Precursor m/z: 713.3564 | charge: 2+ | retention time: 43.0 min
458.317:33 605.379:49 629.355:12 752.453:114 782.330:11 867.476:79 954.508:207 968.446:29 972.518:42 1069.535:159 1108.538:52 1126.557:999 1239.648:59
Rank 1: DAIGDSDFFLVAR
Probability correct: 0.99
Formula: C64H96N16O21
Mass error: +3.3 ppm
Backbone bonds with an ion: 7 of 12
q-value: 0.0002
What each peak is:
* 605.379 = y5
* 752.453 = y6
* 867.476 = y7
* 954.508 = y8
* 1069.535 = y9
* 1108.538 = y10-H2O
* 1126.557 = y10
* 1239.648 = y11

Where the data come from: Sample origin: Arabidopsis thaliana. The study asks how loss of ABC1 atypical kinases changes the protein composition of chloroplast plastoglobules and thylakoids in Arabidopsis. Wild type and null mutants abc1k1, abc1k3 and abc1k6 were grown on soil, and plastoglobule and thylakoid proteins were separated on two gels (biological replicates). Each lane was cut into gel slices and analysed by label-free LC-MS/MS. The sample: strain: Col-0; time: 2.5 weeks growth; medium: soil, 16 hour photoperiod. Protein cleavage by trypsin. Note that the instrument was Q Exactive.